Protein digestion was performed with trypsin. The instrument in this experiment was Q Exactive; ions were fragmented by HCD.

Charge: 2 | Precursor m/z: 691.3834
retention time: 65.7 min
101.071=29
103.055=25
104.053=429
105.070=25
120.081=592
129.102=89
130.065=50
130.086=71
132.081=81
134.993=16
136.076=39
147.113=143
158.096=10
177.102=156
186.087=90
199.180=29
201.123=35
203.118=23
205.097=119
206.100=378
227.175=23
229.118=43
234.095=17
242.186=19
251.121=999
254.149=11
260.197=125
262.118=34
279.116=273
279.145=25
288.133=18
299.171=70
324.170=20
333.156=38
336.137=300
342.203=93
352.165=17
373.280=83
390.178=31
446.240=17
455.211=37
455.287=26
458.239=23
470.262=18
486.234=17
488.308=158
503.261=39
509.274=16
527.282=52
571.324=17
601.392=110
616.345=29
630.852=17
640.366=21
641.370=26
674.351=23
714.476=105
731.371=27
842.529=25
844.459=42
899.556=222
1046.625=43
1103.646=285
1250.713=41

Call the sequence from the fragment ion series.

For precursor m/z 691.3834 and charge 2+: neutral mass 1380.752 Da.

Beginning at water plus a proton (19.018), read the y ions from the C-terminus:
y1 147.113: +128.095 = K
y2 260.197: +113.084 = L/I
y3 373.280: +113.083 = L/I
y4 488.308: +115.028 = D
y5 601.392: +113.084 = L/I
y6 714.476: +113.084 = L/I
y7 842.529: +128.053 = Q
y8 899.556: +57.027 = G
y9 1046.625: +147.069 = F
y10 1103.646: +57.021 = G
y11 1250.713: +147.067 = F
Delta mass, final y ion to intact peptide (MH+): 131.05 = M

b ions, from the N-terminus, starting at a proton (1.007):
b2 279.116: +278.109 = possibly D + Y, or F + M (order not shown)
b3 336.137: +57.021 = G

MFGFGQLIDILK is the matched peptide, and its calculated mass is 1380.748 Da. The masses do not tell L from I, so that choice is not read from the ladders.

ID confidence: almost certain, 99%
Identified fragments: y1 = 147.113, y2 = 260.197, y3 = 373.280, y4 = 488.308, y5 = 601.392, y6 = 714.476, y7 = 842.529, y8 = 899.556, y9 = 1046.625, y10 = 1103.646, y11 = 1250.713, b2 = 279.116, b3 = 336.137, y1-H2O = 129.102, y1-NH3 = 130.086, y2-H2O = 242.186, a2 = 251.121, internal FG-CO = 177.102, internal GQ = 186.087, internal LI-CO = 199.180, internal ID-CO = 201.123, internal FG = 205.097, internal LI = 227.175, internal ID = 229.118, internal GFG = 262.118, internal GQL = 299.171, internal FGQ = 333.156, internal LID = 342.203, internal FGF = 352.165, internal GFGQ = 390.178, internal FGQL = 446.240, internal LIDI = 455.287, internal QLID = 470.262, immonium Q = 101.071, immonium M = 104.053, immonium F = 120.081